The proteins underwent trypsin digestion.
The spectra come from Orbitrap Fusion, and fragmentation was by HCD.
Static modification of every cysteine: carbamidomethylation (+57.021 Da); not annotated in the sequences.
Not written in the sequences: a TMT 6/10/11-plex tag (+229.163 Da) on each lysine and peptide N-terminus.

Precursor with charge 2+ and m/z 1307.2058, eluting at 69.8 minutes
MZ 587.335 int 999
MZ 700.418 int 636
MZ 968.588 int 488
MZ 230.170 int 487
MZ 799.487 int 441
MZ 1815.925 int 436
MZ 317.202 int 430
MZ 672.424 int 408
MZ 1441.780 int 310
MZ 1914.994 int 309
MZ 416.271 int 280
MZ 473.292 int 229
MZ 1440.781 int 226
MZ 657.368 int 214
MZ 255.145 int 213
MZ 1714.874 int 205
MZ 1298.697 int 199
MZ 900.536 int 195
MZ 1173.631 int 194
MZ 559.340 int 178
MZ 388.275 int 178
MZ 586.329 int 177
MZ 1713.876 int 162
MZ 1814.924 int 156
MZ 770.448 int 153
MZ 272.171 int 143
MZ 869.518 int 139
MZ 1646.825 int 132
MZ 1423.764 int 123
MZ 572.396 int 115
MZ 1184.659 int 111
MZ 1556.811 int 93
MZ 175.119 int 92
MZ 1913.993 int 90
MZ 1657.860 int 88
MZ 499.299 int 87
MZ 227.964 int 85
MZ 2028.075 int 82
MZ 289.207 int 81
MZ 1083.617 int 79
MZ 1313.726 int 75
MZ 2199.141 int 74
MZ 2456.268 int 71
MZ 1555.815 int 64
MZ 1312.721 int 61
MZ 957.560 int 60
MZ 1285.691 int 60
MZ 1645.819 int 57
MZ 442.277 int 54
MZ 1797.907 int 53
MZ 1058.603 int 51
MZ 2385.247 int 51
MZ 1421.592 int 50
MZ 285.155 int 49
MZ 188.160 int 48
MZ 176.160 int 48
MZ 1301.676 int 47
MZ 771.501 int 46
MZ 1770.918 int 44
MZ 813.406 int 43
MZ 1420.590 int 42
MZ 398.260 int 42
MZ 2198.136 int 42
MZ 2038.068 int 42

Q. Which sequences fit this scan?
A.
  SVGNIVTGTDQQTDVVIASGGLPR | 0.99

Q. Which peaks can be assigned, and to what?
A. 175.119 y1 | 230.170 intact tag | 255.145 y2-NH3 | 272.171 y2 | 285.155 GNI internal | 289.207 a1 | 317.202 b1 | 388.275 a2 | 398.260 b2-H2O | 416.271 b2 | 442.277 y4 | 473.292 b3 | 499.299 y5 | 559.340 a4 | 586.329 y6 | 587.335 b4 | 657.368 y7 | 672.424 a5 | 700.418 b5 | 770.448 y8 | 799.487 b6 | 869.518 y9 | 900.536 b7 | 957.560 b8 | 968.588 y10 | 1058.603 b9 | 1083.617 y11 | 1173.631 b10 | 1184.659 y12 | 1298.697 parent-NH3++ | 1312.721 y13 | 1313.726 y13 M+1 | 1423.764 y14-NH3 | 1440.781 y14 | 1441.780 y14 M+1 | 1555.815 y15 | 1556.811 y15 M+1 | 1645.819 b14 | 1713.876 y17 | 1714.874 y17 M+1 | 1797.907 y18-NH3 | 1814.924 y18 | 1913.993 y19 | 2028.075 b18 | 2198.136 y22 | 2199.141 y22 M+1

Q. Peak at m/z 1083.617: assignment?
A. The m/z 1083.617 peak is y11, meaning the last 11 residues (DVVIASGGLPR), charge 1+.

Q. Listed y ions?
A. y1, y2, y4, y5, y6, y7, y8, y9, y10, y11, y12, y13, y14, y15, y17, y18, y19 and y22.